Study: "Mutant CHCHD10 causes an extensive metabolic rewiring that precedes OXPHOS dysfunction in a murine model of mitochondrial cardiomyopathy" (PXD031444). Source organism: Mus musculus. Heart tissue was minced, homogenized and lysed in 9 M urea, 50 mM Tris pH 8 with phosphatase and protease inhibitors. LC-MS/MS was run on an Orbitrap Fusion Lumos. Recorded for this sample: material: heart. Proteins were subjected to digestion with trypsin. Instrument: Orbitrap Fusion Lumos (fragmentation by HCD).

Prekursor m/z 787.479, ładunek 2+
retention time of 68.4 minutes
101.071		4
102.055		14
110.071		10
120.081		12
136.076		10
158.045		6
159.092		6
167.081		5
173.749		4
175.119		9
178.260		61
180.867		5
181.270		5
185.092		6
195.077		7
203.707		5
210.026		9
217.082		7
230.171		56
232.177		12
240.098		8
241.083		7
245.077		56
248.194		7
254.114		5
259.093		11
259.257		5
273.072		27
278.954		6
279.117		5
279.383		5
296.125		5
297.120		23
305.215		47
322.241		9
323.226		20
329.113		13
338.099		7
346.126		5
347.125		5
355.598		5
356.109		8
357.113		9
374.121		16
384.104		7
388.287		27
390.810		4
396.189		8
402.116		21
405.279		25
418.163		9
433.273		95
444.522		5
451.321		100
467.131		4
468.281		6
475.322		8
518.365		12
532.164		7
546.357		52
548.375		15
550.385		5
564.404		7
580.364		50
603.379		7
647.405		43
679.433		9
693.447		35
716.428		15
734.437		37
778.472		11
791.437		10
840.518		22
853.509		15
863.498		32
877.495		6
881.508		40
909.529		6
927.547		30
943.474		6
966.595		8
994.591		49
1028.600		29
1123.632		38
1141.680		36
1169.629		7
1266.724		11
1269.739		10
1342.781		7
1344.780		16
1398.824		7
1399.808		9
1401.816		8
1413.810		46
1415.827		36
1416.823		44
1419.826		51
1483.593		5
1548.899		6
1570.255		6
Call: [+304.2071]-QLTSFIEK[+304.2071] (confidence 0.99)
Modifications: a TMTpro tag on the N-terminus and a TMTpro tag on K8; Calculated monoisotopic mass: 1572.9372 Da; Explained intensity: 48%; Bonds covered: 7 of 7; Source protein: Vitamin D-binding protein (Gc, P21614); Protein's organism: Mus musculus; Measured neutral mass: 1572.943 Da; Stretches of unproven order: none
Annotation: 451.321: y1+, 433.273: b1+, 546.357: b2+, 580.364: y2+, 994.591: b6+, 305.215: cleaved tag, 647.405: b3+, 881.508: b5+, 1123.632: b7+, 734.437: b4+, 1141.680: y7+, 693.447: y3+, 863.498: b5-H2O+, 927.547: y5+, 1028.600: y6+, 405.279: a1+, 840.518: y4+, 853.509: a5+, 716.428: b4-H2O+, 102.055: imm. E, 518.365: a2+, 120.081: imm. F, 778.472: precursor-H2O++, 966.595: a6+, 909.529: y5-H2O+, 101.071: imm. Q